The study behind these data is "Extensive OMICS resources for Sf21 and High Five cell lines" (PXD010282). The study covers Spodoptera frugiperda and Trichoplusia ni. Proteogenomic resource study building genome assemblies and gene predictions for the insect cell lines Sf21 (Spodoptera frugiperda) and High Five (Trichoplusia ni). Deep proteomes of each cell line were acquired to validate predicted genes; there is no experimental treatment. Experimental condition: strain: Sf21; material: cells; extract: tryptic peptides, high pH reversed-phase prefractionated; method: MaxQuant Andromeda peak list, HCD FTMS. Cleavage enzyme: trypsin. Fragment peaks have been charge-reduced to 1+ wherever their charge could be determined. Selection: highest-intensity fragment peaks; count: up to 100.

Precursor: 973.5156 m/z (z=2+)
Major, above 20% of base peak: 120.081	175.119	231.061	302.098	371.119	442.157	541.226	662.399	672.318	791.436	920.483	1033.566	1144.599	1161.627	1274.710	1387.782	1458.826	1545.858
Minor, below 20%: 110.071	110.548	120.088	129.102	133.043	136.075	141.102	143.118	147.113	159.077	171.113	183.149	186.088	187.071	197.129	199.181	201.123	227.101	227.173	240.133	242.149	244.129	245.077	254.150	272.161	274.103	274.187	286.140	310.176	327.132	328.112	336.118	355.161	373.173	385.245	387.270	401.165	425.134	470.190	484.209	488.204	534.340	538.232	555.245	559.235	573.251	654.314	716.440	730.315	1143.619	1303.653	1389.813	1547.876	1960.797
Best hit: DDAVSALLQLEEGAFIVR [99%]
Molecular formula: C86H140N22O29; Explained intensity: 80%; Backbone bonds with an ion: 15 of 17; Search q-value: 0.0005; Neutral mass: 1945.017 Da
Ions assigned: 120.081 = imm F, 143.118 = int. AV-28, 159.077 = int. SA, 171.113 = int. AV, 175.119 = y1, 187.071 = int. DA, 199.181 = int. LL-28, 227.173 = int. LL, 231.061 = b2, 242.149 = int. LQ, 254.150 = int. SAL-18, 272.161 = int. SAL, 274.103 = a3, 274.187 = y2, 286.140 = int. DAV, 302.098 = b3, 373.173 = a4, 385.245 = int. SALL, 387.270 = y3, 401.165 = b4, 470.190 = b5-18, 488.204 = b5, 534.340 = y4, 541.226 = b6-18, 559.235 = b6, 654.314 = b7-18, 662.399 = y6, 672.318 = b7, 791.436 = y7, 920.483 = y8, 1033.566 = y9, 1143.619 = y10-18, 1144.599 = y10-17, 1161.627 = y10, 1274.710 = y11, 1387.782 = y12, 1458.826 = y13, 1545.858 = y14